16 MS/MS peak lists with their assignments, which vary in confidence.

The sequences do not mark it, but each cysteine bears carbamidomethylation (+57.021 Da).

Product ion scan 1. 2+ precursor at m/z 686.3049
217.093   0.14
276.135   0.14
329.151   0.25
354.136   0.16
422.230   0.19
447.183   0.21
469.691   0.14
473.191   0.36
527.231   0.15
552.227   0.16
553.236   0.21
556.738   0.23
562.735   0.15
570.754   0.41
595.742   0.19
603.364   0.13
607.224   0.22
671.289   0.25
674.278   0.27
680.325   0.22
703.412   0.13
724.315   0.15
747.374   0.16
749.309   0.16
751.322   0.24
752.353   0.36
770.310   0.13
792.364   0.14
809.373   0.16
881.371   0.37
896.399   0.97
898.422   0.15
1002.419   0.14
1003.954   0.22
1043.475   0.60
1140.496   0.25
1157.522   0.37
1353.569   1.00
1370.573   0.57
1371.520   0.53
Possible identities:
1) DVNFSEEEFQK: 99%
Elemental formula: C60H86N14O23; Calculated monoisotopic mass: 1370.5990 Da; Bond coverage: 5 of 10; Source protein: RILP-like protein 1 (RILPL1, Q5EBL4); Observed mass: 1370.595 Da
Fragment matches: b3 = 329.151 | y9-NH3²⁺ = 570.754 | b6-H2O = 674.278 | y5 = 680.325 | y6 = 809.373 | y7 = 896.399 | y8 = 1043.475 | y9-NH3 = 1140.496 | y9 = 1157.522

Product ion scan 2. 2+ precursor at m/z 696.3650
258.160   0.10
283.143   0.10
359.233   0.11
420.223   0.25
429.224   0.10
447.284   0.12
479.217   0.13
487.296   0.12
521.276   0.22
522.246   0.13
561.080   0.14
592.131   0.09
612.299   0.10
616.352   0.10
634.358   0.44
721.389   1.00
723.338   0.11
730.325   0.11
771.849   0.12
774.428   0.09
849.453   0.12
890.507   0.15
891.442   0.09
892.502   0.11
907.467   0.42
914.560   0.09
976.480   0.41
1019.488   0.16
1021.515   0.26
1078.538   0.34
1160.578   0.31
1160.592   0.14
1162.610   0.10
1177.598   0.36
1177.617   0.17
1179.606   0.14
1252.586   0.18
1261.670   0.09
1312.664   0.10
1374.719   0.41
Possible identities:
1) LTVGNWSLTCLK: 90%
Elemental formula: C62H102N16O18S; Calculated monoisotopic mass: 1390.7279 Da; Bond coverage: 8 of 11; Source protein: E3 ubiquitin-protein ligase HECTD1 (HECTD1, Q9ULT8); Observed mass: 1390.715 Da
Fragment matches: y3 = 420.223 | y4 = 521.276 | y5-H2O = 616.352 | y5 = 634.358 | y6 = 721.389 | y7 = 907.467 | y8 = 1021.515 | y9 = 1078.538 | y10-NH3 = 1160.578 | y10 = 1177.598

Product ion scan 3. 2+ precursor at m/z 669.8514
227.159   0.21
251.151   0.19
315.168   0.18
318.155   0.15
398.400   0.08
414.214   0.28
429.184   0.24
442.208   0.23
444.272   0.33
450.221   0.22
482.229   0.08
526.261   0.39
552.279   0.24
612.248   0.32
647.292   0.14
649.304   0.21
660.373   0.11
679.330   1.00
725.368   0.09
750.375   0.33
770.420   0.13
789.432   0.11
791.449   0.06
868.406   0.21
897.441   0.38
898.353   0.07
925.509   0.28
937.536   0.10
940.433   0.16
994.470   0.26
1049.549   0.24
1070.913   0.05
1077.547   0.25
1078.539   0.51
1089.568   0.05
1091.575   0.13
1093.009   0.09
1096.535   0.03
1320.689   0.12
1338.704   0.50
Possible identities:
1) HLYHQAFPTPK: 99%
Elemental formula: C64H91N17O15; Calculated monoisotopic mass: 1337.6881 Da; Bond coverage: 5 of 10; Source protein: Atlastin-1 (ATL1, Q8WXF7); Observed mass: 1337.688 Da
Fragment matches: b2 = 251.151 | b3 = 414.214 | y6 = 660.373 | b5 = 679.330 | b6 = 750.375 | y7-H2O = 770.420 | b7 = 897.441 | b9-H2O = 1077.547 | p = 1338.704

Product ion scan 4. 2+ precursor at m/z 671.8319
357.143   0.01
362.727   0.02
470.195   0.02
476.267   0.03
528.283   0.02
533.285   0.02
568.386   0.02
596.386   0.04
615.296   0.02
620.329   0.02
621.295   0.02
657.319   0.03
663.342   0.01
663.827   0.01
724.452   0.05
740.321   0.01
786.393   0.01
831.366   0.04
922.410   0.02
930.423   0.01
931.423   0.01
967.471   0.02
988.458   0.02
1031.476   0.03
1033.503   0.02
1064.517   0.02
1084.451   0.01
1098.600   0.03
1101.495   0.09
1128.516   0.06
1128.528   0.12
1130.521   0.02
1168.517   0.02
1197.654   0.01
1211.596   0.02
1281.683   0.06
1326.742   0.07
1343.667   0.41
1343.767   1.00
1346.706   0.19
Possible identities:
1) LKNDNTEAFYK: 90%
Elemental formula: C60H91N15O20; Calculated monoisotopic mass: 1341.6565 Da; Bond coverage: 5 of 10; Source protein: DnaJ homolog subfamily C member 3 (DNAJC3, Q13217); Observed mass: 1341.649 Da
Fragment matches: y4 = 528.283 | y10²⁺ = 615.296 | y5 = 657.319 | b9 = 1033.503 | y9-NH3 = 1084.451 | y9 = 1101.495

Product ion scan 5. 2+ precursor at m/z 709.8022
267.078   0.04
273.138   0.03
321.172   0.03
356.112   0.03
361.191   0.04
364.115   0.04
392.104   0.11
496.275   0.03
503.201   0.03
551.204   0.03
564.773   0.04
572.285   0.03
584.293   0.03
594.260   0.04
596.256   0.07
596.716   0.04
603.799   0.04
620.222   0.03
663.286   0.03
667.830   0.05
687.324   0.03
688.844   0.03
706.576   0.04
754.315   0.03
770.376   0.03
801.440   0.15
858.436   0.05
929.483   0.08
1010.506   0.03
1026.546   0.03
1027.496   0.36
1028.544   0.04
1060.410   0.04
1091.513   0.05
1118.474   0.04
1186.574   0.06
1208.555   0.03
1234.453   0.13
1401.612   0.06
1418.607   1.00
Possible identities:
1) CACPPGLSGPSCR: 90%
Elemental formula: C55H91N19O19S3; Calculated monoisotopic mass: 1417.5901 Da; Bond coverage: 3 of 12; Source protein: Neurogenic locus notch homolog protein 3 (NOTCH3, Q9UM47); Observed mass: 1417.590 Da
Fragment matches: a3 = 364.115 | b3 = 392.104 | y11²⁺ = 594.260 | y6 = 663.286 | y10 = 1027.496 | p = 1418.607

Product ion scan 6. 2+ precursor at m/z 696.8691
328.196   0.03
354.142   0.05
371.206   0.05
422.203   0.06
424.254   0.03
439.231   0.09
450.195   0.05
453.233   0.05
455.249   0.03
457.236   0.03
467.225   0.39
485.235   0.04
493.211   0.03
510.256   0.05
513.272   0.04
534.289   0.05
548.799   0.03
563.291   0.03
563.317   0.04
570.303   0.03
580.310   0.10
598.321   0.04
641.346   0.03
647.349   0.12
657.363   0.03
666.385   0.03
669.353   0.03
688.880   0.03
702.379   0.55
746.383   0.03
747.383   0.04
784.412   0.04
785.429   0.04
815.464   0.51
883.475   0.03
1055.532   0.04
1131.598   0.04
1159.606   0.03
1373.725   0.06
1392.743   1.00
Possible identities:
1) [Gln->pyro-Glu]-QILDGVHYLHSK: 90%
Elemental formula: C64H97N17O18; Calculated monoisotopic mass: 1391.7197 Da; Bond coverage: 8 of 11; Source protein: Death-associated protein kinase 3 (DAPK3, O43293); Observed mass: 1391.724 Da
Fragment matches: y3 = 371.206 | b4 = 453.233 | b5 = 510.256 | y11²⁺ = 641.346 | y5 = 647.349 | b7 = 746.383 | y6 = 784.412 | y7 = 883.475 | y9 = 1055.532 | a10 = 1131.598 | b10 = 1159.606

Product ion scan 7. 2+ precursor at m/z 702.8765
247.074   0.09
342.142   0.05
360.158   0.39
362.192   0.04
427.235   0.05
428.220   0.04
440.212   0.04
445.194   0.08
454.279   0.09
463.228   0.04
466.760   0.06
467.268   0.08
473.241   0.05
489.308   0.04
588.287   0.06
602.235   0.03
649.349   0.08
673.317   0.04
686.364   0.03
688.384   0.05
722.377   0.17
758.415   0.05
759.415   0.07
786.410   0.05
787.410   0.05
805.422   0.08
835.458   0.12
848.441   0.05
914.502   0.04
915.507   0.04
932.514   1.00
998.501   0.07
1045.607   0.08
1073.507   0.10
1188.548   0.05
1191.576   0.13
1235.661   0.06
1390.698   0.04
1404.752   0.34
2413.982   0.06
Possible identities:
1) MDLLPLHMGLHK: 99%
Elemental formula: C63H105N17O15S2; Calculated monoisotopic mass: 1403.7417 Da; Bond coverage: 6 of 11; Source protein: Protein-glutamine gamma-glutamyltransferase 2 (TGM2, P21980); Observed mass: 1403.738 Da
Fragment matches: b2 = 247.074 | b3 = 360.158 | y4 = 454.279 | y8²⁺ = 466.760 | b4 = 473.241 | internal-PLHMGL = 649.349 | y6 = 722.377 | y7 = 835.458 | y8 = 932.514 | y9 = 1045.607 | p = 1404.752

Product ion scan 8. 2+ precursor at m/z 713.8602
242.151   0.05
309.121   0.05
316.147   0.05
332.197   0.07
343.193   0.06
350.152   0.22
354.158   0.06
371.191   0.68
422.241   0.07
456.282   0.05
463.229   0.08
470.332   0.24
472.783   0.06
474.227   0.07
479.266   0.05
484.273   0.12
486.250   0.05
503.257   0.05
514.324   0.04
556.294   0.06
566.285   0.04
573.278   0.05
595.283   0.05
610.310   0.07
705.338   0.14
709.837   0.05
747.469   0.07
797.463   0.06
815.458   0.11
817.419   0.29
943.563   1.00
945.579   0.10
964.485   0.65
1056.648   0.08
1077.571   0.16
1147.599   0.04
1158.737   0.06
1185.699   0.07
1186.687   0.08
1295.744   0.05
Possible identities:
1) AMFIFLSNAGAER: 90%
Elemental formula: C64H99N17O18S; Calculated monoisotopic mass: 1425.7075 Da; Bond coverage: 4 of 12; Source protein: Torsin-1A (TOR1A, O14656); Observed mass: 1425.706 Da
Fragment matches: b3 = 350.152 | b4 = 463.229 | y9-NH3²⁺ = 474.227 | y5 = 503.257 | b5 = 610.310 | p-NH3²⁺ = 705.338 | y8 = 817.419 | y9 = 964.485 | y10 = 1077.571

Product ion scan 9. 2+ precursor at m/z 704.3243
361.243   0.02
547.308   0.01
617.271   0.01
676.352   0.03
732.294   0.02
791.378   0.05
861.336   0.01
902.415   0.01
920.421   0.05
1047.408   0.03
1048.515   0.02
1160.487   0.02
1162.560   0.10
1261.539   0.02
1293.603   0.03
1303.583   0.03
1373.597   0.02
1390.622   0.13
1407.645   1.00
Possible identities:
1) NMNKEDEGEITK: 99%
Elemental formula: C56H94N16O24S; Calculated monoisotopic mass: 1406.6348 Da; Bond coverage: 10 of 11; Source protein: Tenascin (TNC, P24821); Observed mass: 1406.634 Da
Fragment matches: y3 = 361.243 | y5 = 547.308 | b5 = 617.271 | y6 = 676.352 | b6 = 732.294 | y7 = 791.378 | b7 = 861.336 | y8-H2O = 902.415 | y8 = 920.421 | b9 = 1047.408 | y9 = 1048.515 | b10 = 1160.487 | y10 = 1162.560 | b11 = 1261.539 | y11 = 1293.603 | p = 1407.645

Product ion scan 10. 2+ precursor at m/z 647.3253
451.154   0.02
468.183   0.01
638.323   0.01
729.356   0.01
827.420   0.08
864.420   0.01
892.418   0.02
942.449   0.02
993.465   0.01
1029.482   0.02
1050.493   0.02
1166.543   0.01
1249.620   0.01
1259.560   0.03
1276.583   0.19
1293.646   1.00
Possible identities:
1) RGETPTSYTGPK: 90%
Elemental formula: C55H88N16O20; Calculated monoisotopic mass: 1292.6361 Da; Bond coverage: 4 of 11; Source protein: MAM domain-containing protein 2 (MAMDC2, Q7Z304); Observed mass: 1292.636 Da
Fragment matches: p-H2O²⁺ = 638.323 | b7 = 729.356 | a8 = 864.420 | b8 = 892.418 | b9 = 993.465 | b10 = 1050.493 | p = 1293.646

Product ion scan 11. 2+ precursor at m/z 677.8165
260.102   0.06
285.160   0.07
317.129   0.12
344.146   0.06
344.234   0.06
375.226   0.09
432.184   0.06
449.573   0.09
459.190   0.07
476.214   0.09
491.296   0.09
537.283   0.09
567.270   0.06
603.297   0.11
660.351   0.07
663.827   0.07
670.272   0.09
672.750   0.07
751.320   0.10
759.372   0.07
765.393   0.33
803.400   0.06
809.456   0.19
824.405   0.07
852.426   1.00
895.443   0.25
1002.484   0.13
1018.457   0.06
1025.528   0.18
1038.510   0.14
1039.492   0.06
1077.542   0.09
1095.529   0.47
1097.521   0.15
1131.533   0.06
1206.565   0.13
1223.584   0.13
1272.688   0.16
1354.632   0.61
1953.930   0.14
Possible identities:
1) MQGWSEVFQSR: 99%
Elemental formula: C59H87N17O18S; Calculated monoisotopic mass: 1353.6136 Da; Bond coverage: 6 of 10; Source protein: Cytochrome P450 7B1 (CYP7B1, O75881); Observed mass: 1353.618 Da
Fragment matches: b3 = 317.129 | y4 = 537.283 | y10-H2O²⁺ = 603.297 | y6 = 765.393 | y7 = 852.426 | y8 = 1038.510 | y9 = 1095.529 | y10-NH3 = 1206.565 | y10 = 1223.584 | p = 1354.632

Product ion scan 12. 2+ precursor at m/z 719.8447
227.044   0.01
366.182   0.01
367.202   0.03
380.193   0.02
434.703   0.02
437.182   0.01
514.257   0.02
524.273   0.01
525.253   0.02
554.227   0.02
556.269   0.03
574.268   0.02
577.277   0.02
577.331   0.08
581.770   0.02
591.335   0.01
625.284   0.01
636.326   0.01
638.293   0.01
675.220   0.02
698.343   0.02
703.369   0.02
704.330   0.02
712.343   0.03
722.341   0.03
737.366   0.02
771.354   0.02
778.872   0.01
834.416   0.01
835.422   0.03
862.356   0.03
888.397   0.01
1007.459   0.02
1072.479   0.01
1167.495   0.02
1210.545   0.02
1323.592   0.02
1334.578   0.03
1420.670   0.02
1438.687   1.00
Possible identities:
1) KTTCNPCPLGYK: 90%
Elemental formula: C61H99N17O19S2; Calculated monoisotopic mass: 1437.6745 Da; Bond coverage: 4 of 11; Source protein: von Willebrand factor (VWF, P04275); Observed mass: 1437.675 Da
Fragment matches: y3 = 367.202 | y5 = 577.331 | y6 = 737.366 | y7 = 834.416 | b7 = 862.356 | b9 = 1072.479 | p = 1438.687

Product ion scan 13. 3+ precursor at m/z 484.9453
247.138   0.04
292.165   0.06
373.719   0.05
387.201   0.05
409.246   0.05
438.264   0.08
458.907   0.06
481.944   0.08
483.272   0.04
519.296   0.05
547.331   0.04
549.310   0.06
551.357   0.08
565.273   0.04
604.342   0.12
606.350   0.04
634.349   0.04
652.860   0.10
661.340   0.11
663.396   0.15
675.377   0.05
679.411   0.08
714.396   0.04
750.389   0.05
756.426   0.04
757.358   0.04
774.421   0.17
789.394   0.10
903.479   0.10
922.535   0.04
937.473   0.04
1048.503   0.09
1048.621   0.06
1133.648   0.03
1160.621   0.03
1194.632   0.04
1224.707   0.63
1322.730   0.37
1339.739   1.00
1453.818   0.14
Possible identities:
1) LDFREIQIYKK: 99%
Elemental formula: C68H109N17O18; Calculated monoisotopic mass: 1451.8136 Da; Bond coverage: 6 of 10; Source protein: Apolipoprotein B-100 (APOB, P04114); Observed mass: 1451.814 Da
Fragment matches: internal-YK = 292.165 | y3 = 438.264 | y4 = 551.357 | y9-NH3²⁺ = 604.342 | b5 = 661.340 | y5 = 679.411 | b6 = 774.421 | b9-H2O = 1160.621 | y9 = 1224.707 | y10-NH3 = 1322.730 | y10 = 1339.739

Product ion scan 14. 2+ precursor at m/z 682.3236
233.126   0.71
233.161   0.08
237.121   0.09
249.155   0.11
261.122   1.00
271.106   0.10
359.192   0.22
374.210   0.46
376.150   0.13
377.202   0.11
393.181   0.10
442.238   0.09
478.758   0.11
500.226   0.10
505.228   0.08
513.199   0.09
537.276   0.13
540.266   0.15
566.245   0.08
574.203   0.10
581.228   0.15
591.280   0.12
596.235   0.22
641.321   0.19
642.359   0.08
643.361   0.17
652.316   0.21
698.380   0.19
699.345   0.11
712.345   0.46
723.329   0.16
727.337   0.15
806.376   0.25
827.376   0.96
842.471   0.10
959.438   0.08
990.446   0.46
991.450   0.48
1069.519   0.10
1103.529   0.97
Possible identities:
1) M[Oxidation]LLYDSVYMGR: 50%
2) M[Oxidation]LLDYSVYMGR: 25%
The peaks leave doubt about the order of one residue pair.
Observed mass: 1362.633 Da
Fragment matches, assuming the first: b2 = 261.122 | b3 = 374.210 | b4 = 537.276 | y6 = 712.345 | y7 = 827.376 | y8 = 990.446 | y8 M+1 = 991.450 | y9 = 1103.529

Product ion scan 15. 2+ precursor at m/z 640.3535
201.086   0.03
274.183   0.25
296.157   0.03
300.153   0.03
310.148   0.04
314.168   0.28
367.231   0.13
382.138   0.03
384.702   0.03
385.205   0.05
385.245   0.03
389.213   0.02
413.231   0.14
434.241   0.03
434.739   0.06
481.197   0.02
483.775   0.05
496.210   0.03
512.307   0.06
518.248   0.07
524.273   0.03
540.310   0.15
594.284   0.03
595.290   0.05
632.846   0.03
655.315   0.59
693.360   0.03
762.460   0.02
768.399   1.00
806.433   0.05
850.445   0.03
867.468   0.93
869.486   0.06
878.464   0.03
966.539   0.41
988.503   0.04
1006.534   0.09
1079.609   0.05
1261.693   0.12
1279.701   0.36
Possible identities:
1) EALVVLHEDVR: 99%
Elemental formula: C56H94N16O18; Calculated monoisotopic mass: 1278.6932 Da; Bond coverage: 8 of 10; Source protein: Medium-chain acyl-CoA ligase ACSF2, mitochondrial (ACSF2, Q96CM8); Observed mass: 1278.692 Da
Fragment matches: b2 = 201.086 | y2 = 274.183 | b3-H2O = 296.157 | b3 = 314.168 | internal-HED = 382.138 | y6²⁺ = 384.702 | a4 = 385.245 | y3 = 389.213 | b4 = 413.231 | y7²⁺ = 434.241 | y8²⁺ = 483.775 | b5 = 512.307 | y4 = 518.248 | y9²⁺ = 540.310 | y5 = 655.315 | b7 = 762.460 | y6 = 768.399 | y7-NH3 = 850.445 | y7 = 867.468 | y8 = 966.539 | b9-H2O = 988.503 | b9 = 1006.534 | y9 = 1079.609 | p = 1279.701

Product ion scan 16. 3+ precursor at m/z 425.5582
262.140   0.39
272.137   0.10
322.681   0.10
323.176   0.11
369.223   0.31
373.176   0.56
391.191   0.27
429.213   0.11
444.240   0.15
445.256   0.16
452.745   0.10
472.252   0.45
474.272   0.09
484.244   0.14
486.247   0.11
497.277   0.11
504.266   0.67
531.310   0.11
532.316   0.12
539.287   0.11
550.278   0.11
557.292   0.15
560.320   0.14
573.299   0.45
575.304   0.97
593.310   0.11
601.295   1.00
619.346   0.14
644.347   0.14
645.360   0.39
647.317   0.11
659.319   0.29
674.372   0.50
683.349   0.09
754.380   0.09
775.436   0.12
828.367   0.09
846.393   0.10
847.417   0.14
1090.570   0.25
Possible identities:
1) RDTVEVALEDK: 99%
Elemental formula: C53H91N15O21; Calculated monoisotopic mass: 1273.6514 Da; Bond coverage: 6 of 10; Source protein: Filamin-C (FLNC, Q14315); Observed mass: 1273.653 Da
Fragment matches: y2 = 262.140 | b2 = 272.137 | b4 = 472.252 | y4 = 504.266 | y5-H2O = 557.292 | a5 = 573.299 | y5 = 575.304 | b5 = 601.295 | y6 = 674.372 | b7-NH3 = 754.380

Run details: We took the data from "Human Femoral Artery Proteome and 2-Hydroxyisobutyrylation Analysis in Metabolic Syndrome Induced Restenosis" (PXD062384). In terms of species, the sample is from Homo sapiens. The study examines how metabolic syndrome relates to restenosis after stenting in peripheral arterial disease, profiling the proteome and lysine 2-hydroxyisobutyrylation (Khib) in human femoral artery tissue. Whole-proteome and Khib-modified peptide analyses were performed on restenotic vessels from patients with and without metabolic syndrome. Protein digestion was performed with trypsin. The instrument used was timsTOF Pro. The peak lists were processed by MaxQuant, which moves fragments of known charge to their 1+ m/z.